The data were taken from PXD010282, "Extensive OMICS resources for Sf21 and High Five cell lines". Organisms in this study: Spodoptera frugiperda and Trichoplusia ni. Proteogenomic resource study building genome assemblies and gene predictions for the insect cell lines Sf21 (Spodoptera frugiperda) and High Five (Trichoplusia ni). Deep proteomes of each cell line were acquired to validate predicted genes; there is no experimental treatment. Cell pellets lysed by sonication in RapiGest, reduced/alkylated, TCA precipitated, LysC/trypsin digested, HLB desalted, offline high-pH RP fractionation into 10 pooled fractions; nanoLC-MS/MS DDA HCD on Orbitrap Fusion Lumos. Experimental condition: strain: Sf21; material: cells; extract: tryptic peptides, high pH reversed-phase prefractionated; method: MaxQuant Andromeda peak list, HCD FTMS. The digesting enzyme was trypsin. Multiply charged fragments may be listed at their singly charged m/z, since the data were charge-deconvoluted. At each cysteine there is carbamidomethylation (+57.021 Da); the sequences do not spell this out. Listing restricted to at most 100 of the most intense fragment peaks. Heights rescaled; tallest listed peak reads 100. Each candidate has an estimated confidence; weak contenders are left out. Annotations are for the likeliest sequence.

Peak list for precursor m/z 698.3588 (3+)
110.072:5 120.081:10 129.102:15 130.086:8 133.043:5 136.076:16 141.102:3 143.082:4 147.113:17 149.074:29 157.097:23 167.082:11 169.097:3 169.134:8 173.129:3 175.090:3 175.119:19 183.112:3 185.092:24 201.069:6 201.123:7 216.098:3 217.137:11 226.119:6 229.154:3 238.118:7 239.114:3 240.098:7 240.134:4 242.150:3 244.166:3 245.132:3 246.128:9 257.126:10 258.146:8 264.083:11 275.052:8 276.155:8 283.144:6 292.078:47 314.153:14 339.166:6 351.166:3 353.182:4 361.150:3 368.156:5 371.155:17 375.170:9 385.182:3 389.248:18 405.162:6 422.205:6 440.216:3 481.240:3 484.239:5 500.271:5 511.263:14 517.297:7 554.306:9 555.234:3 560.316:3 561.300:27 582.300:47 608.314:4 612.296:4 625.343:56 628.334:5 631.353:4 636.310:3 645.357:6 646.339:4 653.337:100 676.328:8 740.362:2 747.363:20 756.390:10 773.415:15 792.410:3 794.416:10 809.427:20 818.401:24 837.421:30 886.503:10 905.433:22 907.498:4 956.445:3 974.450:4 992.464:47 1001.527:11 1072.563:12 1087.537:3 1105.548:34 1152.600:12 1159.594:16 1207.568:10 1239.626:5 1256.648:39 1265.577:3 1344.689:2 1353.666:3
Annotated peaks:
- 129.10: y_1-H2O+
- 130.09: y_1-NH3+
- 147.11: y_1+
- 240.13: internal APA
- 258.15: y_2-H2O+
- 276.16: y_2+
- 353.18: internal APSP
- 371.16: internal PSAD
- 385.18: internal QQQ
- 440.22: internal PSPSA
- 484.24: internal PSADI
- 500.27: y_4-NH3+
- 511.26: b_5+
- 517.30: y_4+
- 554.31: a_6+
- 582.30: b_6+
- 612.30: internal PSADIQ
- 625.34: a_7+
- 628.33: y_5-NH3+
- 636.31: b_7-NH3+
- 645.36: y_5+
- 653.34: b_7+
- 756.39: y_14++
- 773.42: y_6+
- 809.43: a_9+
- 837.42: b_9+
- 886.50: y_7+
- 1001.53: y_8+
- 1072.56: y_9+
- 1159.59: y_10+
- 1207.57: b_13+
- 1239.63: y_11-NH3+
- 1256.65: y_11+
Candidate sequences:
* RDAPAAAPSPSADIQQQLEK [0.99]
Mods: none; Chemical formula: C88H145N27O32; Monoisotopic mass: 2092.0549 Da; Mass error: -0.2 ppm; Backbone bonds with an ion: 13 of 19; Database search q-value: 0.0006; Protein: SFRICE_036822 (LOC118269847, A0A2H1WRL4); Taxon: Spodoptera frugiperda; Observed mass: 2092.055 Da; Order taken from the database: R1-A5, P8-S9, Q17-L18